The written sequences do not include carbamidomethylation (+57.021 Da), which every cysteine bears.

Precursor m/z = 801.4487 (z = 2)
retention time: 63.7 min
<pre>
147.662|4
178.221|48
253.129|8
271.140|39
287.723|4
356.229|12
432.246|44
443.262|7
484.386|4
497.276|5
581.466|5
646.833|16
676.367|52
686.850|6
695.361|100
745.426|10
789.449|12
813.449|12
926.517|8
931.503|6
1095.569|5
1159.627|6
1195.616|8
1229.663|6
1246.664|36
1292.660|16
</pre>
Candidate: LK[+114.0429]SQEIIPFPSTK
Match probability: 0.90
Formula: C73H120N18O22
Taxon: Homo sapiens
Measured neutral mass: 1600.883 Da
Order not shown by the fragments: L1-K2, Q4-I6, P8-F9, P10-K13
What each peak is: 676.367: y6, 432.246: y4, 1246.664: y11, 813.449: b6, 789.449: y7, 356.229: b2, 926.517: b7, 443.262: b3, 1159.627: y10

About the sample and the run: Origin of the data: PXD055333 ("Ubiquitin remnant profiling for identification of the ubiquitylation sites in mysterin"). organism=Homo sapiens. Experimental condition: strain: HEK293T; material: cells; genotype: mysterin RING finger mutant (H4014N) overexpression; extract: K-ε-GG ubiquitin remnant peptide enrichment. The proteins were cleaved with trypsin. Instrument = Orbitrap Fusion Lumos; fragmentation = HCD.